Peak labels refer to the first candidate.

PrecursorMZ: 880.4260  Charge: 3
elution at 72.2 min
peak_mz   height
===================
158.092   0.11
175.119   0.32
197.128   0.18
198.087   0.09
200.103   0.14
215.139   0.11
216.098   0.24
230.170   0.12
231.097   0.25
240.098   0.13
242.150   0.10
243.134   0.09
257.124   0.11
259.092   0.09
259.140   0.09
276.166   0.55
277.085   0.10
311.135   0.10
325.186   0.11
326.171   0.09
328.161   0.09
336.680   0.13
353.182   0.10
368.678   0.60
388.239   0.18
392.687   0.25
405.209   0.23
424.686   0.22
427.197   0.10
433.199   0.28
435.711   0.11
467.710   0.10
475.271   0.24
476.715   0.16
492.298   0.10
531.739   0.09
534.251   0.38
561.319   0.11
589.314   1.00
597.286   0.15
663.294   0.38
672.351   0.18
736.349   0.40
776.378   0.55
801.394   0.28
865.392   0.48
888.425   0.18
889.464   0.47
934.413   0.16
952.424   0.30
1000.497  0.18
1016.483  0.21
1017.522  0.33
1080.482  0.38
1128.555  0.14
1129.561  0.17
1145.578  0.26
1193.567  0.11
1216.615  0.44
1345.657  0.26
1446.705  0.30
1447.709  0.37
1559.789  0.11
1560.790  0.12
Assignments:
ion	m/z
y1 +R	175.119
y2 +T	276.166
y3 +E	405.209
y4 +E	534.251
y5 +E	663.294
y6 +L	776.378
y7 +L	889.464
y8 +Q	1017.522
y9 +Q	1145.578
y10 +A	1216.615
y11 +E	1345.657
y12 +T	1446.705
y13 +L	1559.789
b2 +[+229.1629]-SA	388.239
b3 +S	475.271
b4 +N	589.314
b5 +M[+15.9949]	736.349
b6 +E	865.392
b7 +S	952.424
b8 +Q	1080.482
b9 +L	1193.567
y1-NH3	158.092
y2-NH3	259.140
y8-NH3	1000.497
y9-NH3	1128.555
b5-CH4SO	672.351
b6-CH4SO	801.394
b7-CH4SO	888.425
b7-H2O	934.413
b8-CH4SO	1016.483
b9-CH4SO	1129.561
a4	561.319
int LT-H2O	197.128
int SQ-H2O	198.087
int AQ	200.103
int LT	215.139
int SQ	216.098
int TE	231.097
int QL	242.150
int LE	243.134
int QQ	257.124
int EE	259.092
int M[+15.9949]E	277.085
int AQQ	328.161
tag ion	230.170
y12 isotope	1447.709
y13 isotope	1560.790
Proposed peptides: {"[+229.1629]-SASNM[+15.9949]ESQLTEAQQLLEEETR": "99%"}
Modifications: a TMT 6/10/11-plex tag on the N-terminus and oxidation on M5
Chemical formula: C104[13C]4H180N29[15N]O44S
Monoisotopic mass: 2638.2595 Da
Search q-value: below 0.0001
Observed mass: 2638.256 Da
Order not shown by the fragments: S1-A2

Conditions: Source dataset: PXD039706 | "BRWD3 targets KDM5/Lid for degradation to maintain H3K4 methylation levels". Species of origin: Drosophila melanogaster. Protease used: trypsin. Recorded with HCD fragmentation (instrument: Orbitrap Fusion).